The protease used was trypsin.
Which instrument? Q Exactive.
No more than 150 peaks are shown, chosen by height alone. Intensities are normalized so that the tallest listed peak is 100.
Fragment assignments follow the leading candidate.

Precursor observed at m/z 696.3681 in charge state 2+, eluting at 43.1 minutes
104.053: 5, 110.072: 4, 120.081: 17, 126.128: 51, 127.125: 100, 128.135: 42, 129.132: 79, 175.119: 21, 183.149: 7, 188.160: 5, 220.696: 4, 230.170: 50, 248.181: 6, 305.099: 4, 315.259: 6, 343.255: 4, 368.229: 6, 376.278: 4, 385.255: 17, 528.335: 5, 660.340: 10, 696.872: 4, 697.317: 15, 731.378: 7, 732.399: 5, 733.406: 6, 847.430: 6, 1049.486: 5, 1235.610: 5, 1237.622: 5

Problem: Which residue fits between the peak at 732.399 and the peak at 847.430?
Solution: Observed difference: 115.031. Matching residue: aspartate (D). Residue mass: 115.027.

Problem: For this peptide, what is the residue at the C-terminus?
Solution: It is arginine (R).

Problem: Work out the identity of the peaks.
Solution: 175.119 -> y1, 385.255 -> y3, 732.399 -> y6, 847.430 -> y7, 1049.486 -> y9, 343.255 -> b1, 660.340 -> b4, 731.378 -> b5, 368.229 -> y3-NH3, 315.259 -> a1, 120.081 -> F immonium, 230.170 -> intact tag, 126.128 -> reporter ion, 127.125 -> reporter ion, 128.135 -> reporter ion, 129.132 -> reporter ion

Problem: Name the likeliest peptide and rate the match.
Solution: (tmt)-ISDDAFEPLR [firm, 99%]

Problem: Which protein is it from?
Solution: Elongin-B (elob, F1QF30), residues 81 to 90.